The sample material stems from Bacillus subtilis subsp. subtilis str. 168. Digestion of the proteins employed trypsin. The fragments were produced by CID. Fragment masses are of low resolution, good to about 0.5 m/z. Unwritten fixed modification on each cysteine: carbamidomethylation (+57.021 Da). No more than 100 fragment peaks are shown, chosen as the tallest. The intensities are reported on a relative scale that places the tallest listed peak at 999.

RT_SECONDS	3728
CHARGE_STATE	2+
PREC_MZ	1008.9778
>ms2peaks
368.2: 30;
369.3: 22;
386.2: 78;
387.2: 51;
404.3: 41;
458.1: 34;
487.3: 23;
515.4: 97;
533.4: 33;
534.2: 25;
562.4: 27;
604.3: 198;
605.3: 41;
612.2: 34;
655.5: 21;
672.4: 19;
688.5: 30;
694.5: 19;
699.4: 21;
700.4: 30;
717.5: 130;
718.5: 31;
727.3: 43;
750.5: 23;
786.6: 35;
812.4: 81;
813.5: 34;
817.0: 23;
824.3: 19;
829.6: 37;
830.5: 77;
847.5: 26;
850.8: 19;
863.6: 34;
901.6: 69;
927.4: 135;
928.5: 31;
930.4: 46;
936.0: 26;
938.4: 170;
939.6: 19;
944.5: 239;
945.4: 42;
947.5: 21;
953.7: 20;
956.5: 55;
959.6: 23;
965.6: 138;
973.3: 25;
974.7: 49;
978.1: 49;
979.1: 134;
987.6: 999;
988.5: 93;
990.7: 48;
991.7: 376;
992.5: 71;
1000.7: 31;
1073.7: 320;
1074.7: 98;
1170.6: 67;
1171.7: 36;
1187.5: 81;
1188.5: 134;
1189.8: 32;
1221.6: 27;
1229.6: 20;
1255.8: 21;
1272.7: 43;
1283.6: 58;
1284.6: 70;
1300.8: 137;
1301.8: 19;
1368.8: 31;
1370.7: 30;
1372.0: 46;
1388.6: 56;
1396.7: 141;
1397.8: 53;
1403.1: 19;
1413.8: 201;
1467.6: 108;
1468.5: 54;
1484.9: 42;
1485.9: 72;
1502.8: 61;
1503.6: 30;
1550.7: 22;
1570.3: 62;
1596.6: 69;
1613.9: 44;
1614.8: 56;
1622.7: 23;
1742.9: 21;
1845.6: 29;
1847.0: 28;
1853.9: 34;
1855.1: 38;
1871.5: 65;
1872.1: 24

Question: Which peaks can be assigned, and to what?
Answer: 404.3 -> y3, 487.3 -> a4, 515.4 -> b4, 533.4 -> y4, 604.3 -> y5, 605.3 -> y5 M+1, 612.2 -> b5-NH3, 672.4 -> a6, 699.4 -> y6-H2O, 717.5 -> y6, 718.5 -> y6 M+1, 812.4 -> b7-NH3, 829.6 -> b7, 830.5 -> y7, 927.4 -> b8-NH3, 928.5 -> b8-NH3 M+1, 938.4 -> y16^2+, 944.5 -> b8, 945.4 -> b8 M+1, 959.6 -> y8, 1073.7 -> y9, 1074.7 -> y9 M+1, 1187.5 -> b10, 1188.5 -> y10, 1283.6 -> b11-NH3, 1300.8 -> b11, 1301.8 -> b11 M+1, 1370.7 -> y12-H2O, 1388.6 -> y12, 1396.7 -> b12-NH3, 1397.8 -> b12-NH3 M+1, 1413.8 -> b12, 1467.6 -> b13-NH3, 1468.5 -> b13-NH3 M+1, 1502.8 -> y13, 1613.9 -> b14, 1853.9 -> b16-NH3, 1855.1 -> b16-NH3 M+1

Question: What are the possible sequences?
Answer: (carb)-VTRDNAEDNEIIAEQEK (90%)

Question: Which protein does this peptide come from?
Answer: Uncharacterized membrane protein YubF (yubF, O32082), residues 62 to 78.

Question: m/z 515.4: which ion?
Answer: At m/z 515.4: b4, corresponding to the first 4 residues (VTRD), charge 1+.

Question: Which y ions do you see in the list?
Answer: y3, y4, y5, y6, y7, y8, y9, y10, y12, y13 and y16.